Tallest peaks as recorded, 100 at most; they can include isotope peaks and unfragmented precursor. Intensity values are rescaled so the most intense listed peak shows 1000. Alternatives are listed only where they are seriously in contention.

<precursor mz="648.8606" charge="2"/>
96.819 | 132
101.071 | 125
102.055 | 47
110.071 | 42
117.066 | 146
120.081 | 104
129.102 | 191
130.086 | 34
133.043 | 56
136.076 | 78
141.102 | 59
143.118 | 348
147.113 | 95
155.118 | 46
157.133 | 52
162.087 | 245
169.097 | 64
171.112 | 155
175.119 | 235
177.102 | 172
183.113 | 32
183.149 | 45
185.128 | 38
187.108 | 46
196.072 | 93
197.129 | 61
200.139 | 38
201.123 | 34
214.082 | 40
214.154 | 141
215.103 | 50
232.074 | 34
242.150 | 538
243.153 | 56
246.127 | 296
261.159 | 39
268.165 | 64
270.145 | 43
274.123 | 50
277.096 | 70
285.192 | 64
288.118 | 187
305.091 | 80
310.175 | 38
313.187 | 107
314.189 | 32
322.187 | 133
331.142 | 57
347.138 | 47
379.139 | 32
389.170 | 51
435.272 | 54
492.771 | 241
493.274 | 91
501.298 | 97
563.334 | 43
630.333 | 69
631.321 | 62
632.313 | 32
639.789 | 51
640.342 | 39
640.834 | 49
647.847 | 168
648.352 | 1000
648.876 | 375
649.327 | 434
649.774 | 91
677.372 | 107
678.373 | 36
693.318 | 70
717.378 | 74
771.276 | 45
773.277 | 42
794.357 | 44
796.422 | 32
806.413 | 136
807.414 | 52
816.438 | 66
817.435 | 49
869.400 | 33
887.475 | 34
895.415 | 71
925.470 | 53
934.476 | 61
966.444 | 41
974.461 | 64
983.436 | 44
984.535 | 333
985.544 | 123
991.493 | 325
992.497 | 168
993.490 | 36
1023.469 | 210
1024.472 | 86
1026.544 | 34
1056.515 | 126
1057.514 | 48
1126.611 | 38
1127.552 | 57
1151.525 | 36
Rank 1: AVAAPAVSQ(+0.98)PVASK (prob. 0.95)
Theoretical neutral mass: 1295.7085 Da
Cleavages seen: 8 of 13
Fragment assignments: [(242.15, "b3"), (143.12, "a2"), (984.54, "y10"), (492.77, "y10(2+)"), (129.10, "y1-18"), (171.11, "b2"), (214.15, "a3"), (985.54, "y10 isotope"), (313.19, "b4"), (501.30, "y5"), (147.11, "y1"), (493.27, "y10(2+) isotope"), (717.38, "y7"), (816.44, "y8"), (268.17, "int PAV"), (285.19, "a4"), (243.15, "b3 isotope"), (817.44, "y8 isotope"), (640.34, "precursor-17(2+)"), (1126.61, "y12"), (130.09, "y1-17"), (887.48, "y9"), (314.19, "b4 isotope"), (796.42, "b9")]

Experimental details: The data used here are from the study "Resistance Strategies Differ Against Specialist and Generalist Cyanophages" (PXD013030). Sample details: organism: Synechococcus; treatment: cyanophage infection. For digestion, trypsin was used. The spectra come from Q Exactive, and fragmentation was by HCD.